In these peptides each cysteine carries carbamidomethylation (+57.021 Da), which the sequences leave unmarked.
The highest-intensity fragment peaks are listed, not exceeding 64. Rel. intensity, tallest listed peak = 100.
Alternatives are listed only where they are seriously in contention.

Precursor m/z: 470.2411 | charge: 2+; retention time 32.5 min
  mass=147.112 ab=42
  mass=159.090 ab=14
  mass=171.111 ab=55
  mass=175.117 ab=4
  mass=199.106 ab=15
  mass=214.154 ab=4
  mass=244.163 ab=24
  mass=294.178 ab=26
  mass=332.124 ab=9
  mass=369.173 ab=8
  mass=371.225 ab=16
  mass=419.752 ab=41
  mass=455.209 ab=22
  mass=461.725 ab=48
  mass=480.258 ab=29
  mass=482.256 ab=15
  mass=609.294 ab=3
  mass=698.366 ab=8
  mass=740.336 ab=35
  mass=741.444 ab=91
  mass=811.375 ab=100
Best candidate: KAMEWFK (near certain)
Chemical formula: C45H66N10O10S; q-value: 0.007; Observed mass: 938.468 Da; Order not shown by the fragments: none
What each peak is:
y1 147.11
y2 294.18
y3 480.26
y4 609.29
y5 740.34
y6 811.38
prec-NH3^2 461.73
int AME 332.12
W immonium 159.09

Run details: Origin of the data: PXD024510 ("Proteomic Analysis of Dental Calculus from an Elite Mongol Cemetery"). Dental calculus demineralised and proteins extracted by SP3 modified for calculus, trypsin digestion; nanoLC on C18 HSS T3 column, Q Exactive or Q Exactive HF, data-dependent top-12 HCD. Sample conditions: organism: Homo sapiens; material: dental calculus (archaeological); extract: SP3 protein extraction, trypsin digest. Protease used: trypsin.